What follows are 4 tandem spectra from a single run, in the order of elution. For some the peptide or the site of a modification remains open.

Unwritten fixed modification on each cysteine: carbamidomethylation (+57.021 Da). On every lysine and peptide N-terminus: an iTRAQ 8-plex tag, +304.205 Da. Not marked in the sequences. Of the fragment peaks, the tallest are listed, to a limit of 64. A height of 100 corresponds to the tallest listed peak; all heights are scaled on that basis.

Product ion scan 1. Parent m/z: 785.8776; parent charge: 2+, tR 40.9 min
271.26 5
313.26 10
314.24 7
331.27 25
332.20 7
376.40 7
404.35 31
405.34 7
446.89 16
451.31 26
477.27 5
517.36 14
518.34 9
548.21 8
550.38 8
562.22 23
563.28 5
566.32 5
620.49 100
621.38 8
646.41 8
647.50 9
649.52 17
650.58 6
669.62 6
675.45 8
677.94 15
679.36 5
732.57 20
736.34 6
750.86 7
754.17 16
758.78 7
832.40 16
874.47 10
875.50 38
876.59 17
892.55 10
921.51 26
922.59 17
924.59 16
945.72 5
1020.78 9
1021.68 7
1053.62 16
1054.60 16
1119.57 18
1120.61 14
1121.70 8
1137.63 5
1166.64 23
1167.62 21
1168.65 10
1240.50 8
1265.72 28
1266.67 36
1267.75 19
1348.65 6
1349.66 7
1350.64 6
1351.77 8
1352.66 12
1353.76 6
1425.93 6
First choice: FPESCQDEVR
Est. probability: 40%
Explained peaks: 1119.57: y9 | 1053.62: b6 | 1120.61: y9 isotope | 646.41: y5

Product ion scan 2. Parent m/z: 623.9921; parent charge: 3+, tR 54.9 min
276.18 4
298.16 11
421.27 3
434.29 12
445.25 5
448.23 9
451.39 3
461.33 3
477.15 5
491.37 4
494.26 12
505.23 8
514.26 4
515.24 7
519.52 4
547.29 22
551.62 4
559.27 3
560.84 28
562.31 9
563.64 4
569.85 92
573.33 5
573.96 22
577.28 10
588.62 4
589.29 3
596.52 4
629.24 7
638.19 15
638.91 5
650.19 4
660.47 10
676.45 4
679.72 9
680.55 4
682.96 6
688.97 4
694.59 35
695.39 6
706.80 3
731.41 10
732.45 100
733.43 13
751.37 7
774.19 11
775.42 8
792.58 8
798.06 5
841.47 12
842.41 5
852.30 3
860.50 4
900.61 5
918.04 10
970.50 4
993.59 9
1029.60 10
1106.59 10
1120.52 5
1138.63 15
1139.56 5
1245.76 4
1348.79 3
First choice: no reliable match

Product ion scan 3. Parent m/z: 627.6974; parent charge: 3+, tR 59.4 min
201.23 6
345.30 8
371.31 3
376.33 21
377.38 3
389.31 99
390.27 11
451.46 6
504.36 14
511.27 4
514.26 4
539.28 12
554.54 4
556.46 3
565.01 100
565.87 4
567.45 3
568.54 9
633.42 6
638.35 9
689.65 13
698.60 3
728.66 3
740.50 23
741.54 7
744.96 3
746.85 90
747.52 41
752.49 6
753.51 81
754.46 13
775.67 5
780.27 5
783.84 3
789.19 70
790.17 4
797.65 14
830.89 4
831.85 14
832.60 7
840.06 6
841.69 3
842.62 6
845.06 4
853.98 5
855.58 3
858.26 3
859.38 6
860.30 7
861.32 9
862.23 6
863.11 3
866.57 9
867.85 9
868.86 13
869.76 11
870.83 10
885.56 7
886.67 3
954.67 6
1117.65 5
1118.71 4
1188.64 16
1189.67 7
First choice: AYVDLLRLEDTLR
Est. probability: 99%
Error: +1.6 ppm
Backbone bonds with an ion: 11 of 12
Explained peaks: 565.01: y9^2 | 389.31: y3 | 746.85: b10^2 | 753.51: b4 or y12^2 | 376.33: b1 | 504.36: y4 | 797.65: b11^2 | 689.65: b9^2 | 539.28: b2 | 390.27: y3 isotope | 638.35: b3 | 568.54: b7^2 | 866.57: b5 | 885.56: y7-17 | 633.42: y5 | 853.98: b12^2 | 845.06: b12-18^2 | 377.38: b1 isotope | 371.31: y3-18 | 886.67: y7-17 isotope

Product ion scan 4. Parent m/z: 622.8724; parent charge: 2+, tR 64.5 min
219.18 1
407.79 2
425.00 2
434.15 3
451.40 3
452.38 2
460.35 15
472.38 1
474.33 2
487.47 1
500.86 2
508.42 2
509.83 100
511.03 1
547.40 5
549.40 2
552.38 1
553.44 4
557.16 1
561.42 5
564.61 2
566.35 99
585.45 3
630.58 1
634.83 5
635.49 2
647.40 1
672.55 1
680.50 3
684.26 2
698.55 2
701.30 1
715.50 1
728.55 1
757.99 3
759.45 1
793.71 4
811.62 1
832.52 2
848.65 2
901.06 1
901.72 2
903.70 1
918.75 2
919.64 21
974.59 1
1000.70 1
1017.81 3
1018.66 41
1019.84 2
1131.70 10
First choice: unassigned

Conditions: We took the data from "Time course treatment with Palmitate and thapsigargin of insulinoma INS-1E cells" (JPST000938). Biological source: Rattus rattus. Sample conditions: material: INS-1E insulinoma cells; strain: INS-1E. The sample was digested using trypsin. Note that the data were acquired on LTQ Orbitrap Velos with CID fragmentation. Low-resolution MS/MS; allow 0.5 m/z on fragment masses.